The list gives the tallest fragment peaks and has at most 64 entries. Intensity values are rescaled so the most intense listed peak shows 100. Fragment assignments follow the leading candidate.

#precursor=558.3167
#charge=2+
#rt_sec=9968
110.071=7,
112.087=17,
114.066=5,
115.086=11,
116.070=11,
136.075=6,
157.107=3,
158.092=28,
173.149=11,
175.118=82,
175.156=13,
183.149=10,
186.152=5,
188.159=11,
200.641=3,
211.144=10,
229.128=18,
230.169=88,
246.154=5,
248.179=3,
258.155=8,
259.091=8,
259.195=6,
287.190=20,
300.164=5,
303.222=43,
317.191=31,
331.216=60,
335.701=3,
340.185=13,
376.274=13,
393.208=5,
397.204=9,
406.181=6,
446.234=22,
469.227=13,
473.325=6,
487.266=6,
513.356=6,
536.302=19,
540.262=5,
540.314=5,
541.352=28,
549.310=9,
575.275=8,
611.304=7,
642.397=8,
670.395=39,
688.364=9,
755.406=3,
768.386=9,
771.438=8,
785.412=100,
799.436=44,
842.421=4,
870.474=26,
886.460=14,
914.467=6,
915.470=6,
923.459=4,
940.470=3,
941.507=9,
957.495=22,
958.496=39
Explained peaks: 175.118 y1, 246.154 y2, 317.191 y3, 446.234 y4, 575.275 y5, 688.364 y6, 785.412 y7, 393.208 y7^2, 331.216 b1, 541.352 b3, 670.395 b4, 799.436 b5, 870.474 b6, 941.507 b7, 157.107 y1-H2O, 158.092 y1-NH3, 229.128 y2-NH3, 300.164 y3-NH3, 768.386 y7-NH3, 303.222 a1, 513.356 a3, 642.397 a4, 771.438 a5, 549.310 parent-H2O^2, 183.149 int. PL-CO, 211.144 int. PL, 259.091 int. EE, 340.185 int. PLE, 469.227 int. PLEE, 540.262 int. PLEEA, 611.304 int. PLEEAA, 112.087 immonium R-NH3, 230.169 tag ion
Best candidate: (tmt)-TPLEEAAR
ID confidence: secure
Competing matches: none
Theoretical neutral mass: 1114.6185 Da
Mass error: +0.3 ppm
Matched intensity: 73%
Cleavages seen: 7 of 7
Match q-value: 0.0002
Protein's organism: Chlamydomonas reinhardtii
Neutral mass: 1114.619 Da

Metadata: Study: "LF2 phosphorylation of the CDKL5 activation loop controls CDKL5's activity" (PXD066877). Sample origin: Chlamydomonas reinhardtii. Enzymatic digestion was performed using trypsin. Precursor fragmentation: HCD.